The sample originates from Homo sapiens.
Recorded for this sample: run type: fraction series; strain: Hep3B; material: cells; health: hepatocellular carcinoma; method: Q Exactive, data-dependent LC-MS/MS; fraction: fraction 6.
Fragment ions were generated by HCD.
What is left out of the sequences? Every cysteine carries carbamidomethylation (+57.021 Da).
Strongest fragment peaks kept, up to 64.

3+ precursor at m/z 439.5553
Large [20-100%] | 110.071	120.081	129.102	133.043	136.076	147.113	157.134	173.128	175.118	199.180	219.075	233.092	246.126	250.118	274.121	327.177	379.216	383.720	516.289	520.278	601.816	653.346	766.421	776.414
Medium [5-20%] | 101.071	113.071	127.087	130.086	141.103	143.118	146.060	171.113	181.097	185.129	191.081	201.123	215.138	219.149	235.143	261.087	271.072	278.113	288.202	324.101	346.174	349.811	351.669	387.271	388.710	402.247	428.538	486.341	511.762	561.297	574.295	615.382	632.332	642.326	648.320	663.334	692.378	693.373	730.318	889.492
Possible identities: {"NYCLIHNVQR": "99%"}
PTMs: only the fixed ones | Calculated mass: 1315.6455 Da | Precursor error: -1.1 ppm | Taxon: Homo sapiens
Assignments: 101.071 = imm. Q | 110.071 = imm. H | 133.043 = imm. C(cam) | 136.076 = imm. Y | 175.118 = y(1) | 246.126 = int CL-CO | 250.118 = a(2) | 261.087 = b(2)-NH3 | 274.121 = int CL | 278.113 = b(2) | 324.101 = int YC | 327.177 = y(5)++ | 383.720 = y(6)++ | 402.247 = y(3) | 511.762 = y(8)-NH3++ | 516.289 = y(4) | 520.278 = y(8)++ | 601.816 = y(9)++ | 653.346 = y(5) | 766.421 = y(6)